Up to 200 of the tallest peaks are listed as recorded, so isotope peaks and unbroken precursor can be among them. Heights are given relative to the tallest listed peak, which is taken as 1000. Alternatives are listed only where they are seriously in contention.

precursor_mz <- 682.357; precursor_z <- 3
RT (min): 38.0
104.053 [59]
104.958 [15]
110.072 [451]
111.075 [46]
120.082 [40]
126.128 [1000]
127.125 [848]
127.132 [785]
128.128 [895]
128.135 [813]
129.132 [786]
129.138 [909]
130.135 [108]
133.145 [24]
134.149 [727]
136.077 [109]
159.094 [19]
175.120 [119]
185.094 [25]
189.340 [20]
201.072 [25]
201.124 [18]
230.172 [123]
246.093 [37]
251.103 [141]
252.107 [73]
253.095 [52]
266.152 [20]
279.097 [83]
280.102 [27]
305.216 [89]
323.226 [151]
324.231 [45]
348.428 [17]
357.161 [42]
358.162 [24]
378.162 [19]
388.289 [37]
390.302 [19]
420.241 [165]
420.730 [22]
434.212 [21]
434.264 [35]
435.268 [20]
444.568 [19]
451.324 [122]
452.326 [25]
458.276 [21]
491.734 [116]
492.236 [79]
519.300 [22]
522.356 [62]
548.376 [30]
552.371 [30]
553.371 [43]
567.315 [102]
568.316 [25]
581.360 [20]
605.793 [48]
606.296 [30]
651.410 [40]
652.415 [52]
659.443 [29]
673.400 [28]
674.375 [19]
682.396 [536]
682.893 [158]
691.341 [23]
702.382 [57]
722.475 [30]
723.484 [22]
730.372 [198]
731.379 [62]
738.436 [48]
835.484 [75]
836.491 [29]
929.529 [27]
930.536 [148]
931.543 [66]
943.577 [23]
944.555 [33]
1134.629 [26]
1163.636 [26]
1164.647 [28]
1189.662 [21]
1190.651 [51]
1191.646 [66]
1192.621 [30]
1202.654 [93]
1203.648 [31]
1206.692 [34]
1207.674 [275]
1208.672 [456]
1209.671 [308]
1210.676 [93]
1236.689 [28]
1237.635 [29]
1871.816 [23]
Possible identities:
1. (tmtpro)-DFYHDLDPSEAK(tmtpro): very strong, 99%
Formula: C80[13C]14H139N17[15N]4O29; Theoretical neutral mass: 2044.0399 Da; Bond coverage: 10 of 11; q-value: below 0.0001; Protein match: Heat shock 70 kDa protein 12A (Hspa12a, Q8K0U4); Precursor neutral mass: 2044.049 Da; Order taken from the database: L6-D7
Annotation: y1 = 451.32; y2 = 522.36; y3 = 651.41; y4 = 738.44; y5 = 835.48; b1 = 420.24; b2 = 567.32; b3 = 730.37; b4 2+ = 434.21; b5 2+ = 491.73; b7 2+ = 605.79; a3 = 702.38; immonium H = 110.07; immonium F = 120.08; immonium Y = 136.08; whole tag = 305.22; tag reporter = 126.13; tag reporter = 127.13; tag reporter = 127.13; tag reporter = 128.13; tag reporter = 128.14; tag reporter = 129.13; tag reporter = 129.14; tag reporter = 130.14; tag reporter = 133.15; tag reporter = 134.15; immonium H isotope = 111.08; y1 isotope = 452.33; b5 2+ isotope = 492.24; b2 isotope = 568.32; b7 2+ isotope = 606.30; b3 isotope = 731.38; y5 isotope = 836.49

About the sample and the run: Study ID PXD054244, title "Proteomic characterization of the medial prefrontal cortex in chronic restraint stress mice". The biological material was derived from Mus musculus. The sample: material: medial prefrontal cortex. Protein cleavage by trypsin. Instrument for these spectra: Orbitrap Fusion Lumos.